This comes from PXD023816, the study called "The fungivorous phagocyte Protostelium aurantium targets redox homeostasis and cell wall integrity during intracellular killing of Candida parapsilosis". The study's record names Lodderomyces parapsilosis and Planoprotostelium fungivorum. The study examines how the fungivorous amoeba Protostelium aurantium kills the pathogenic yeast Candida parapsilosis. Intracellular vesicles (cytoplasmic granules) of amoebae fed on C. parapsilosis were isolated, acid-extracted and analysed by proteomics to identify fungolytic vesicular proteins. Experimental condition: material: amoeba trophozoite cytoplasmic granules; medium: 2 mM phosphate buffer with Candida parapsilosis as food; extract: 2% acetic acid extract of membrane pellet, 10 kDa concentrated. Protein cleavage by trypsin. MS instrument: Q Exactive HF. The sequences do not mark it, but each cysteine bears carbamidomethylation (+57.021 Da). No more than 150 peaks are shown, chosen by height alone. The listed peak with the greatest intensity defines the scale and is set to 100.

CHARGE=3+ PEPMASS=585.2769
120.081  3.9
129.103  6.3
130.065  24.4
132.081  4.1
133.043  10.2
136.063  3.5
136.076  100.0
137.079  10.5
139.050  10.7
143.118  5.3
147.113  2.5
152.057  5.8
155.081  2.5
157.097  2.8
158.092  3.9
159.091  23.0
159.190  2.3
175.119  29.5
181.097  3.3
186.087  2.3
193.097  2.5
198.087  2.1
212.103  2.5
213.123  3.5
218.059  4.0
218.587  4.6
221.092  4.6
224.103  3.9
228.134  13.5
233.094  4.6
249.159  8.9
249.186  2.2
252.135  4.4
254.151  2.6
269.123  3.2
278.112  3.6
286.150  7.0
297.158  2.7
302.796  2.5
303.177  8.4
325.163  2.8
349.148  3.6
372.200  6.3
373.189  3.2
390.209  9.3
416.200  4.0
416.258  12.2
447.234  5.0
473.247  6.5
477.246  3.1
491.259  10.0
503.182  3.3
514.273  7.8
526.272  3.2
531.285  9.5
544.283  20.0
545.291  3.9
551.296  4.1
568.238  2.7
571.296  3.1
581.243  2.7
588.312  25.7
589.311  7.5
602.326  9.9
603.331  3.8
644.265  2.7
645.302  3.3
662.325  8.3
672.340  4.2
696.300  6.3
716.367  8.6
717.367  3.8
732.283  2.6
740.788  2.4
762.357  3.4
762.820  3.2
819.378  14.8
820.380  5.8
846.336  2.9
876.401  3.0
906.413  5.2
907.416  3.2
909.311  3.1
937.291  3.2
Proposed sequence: KGQYGQWSGCADLQR (secure)
Molecular formula: C74H112N24O24S; Theoretical neutral mass: 1752.8002 Da; Precursor error: +4.9 ppm; Backbone bonds with an ion: 10 of 14; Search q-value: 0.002; Residues the ladder does not order: K1-Y4, G5-Q6
Peak labels:
Imm-C(cam)	133.043
Imm-Y	136.076
Imm-Y 13C	137.079
y1-17	158.092
Imm-W	159.091
y1	175.119
int(GQ)	186.087
int(YG-28)	193.097
int(GC)	218.059
int(YG)	221.092
y2-17	286.150
b3-17	297.158
y2	303.177
int(GQY)	349.148
y3	416.258
b4	477.246
y4	531.285
b10-17(2+)	568.238
y5	602.326
y5 13C	603.331
b6-17	645.302
b6	662.325
y6	762.357
y7	819.378
y7 13C	820.380
y8	906.413
y8 13C	907.416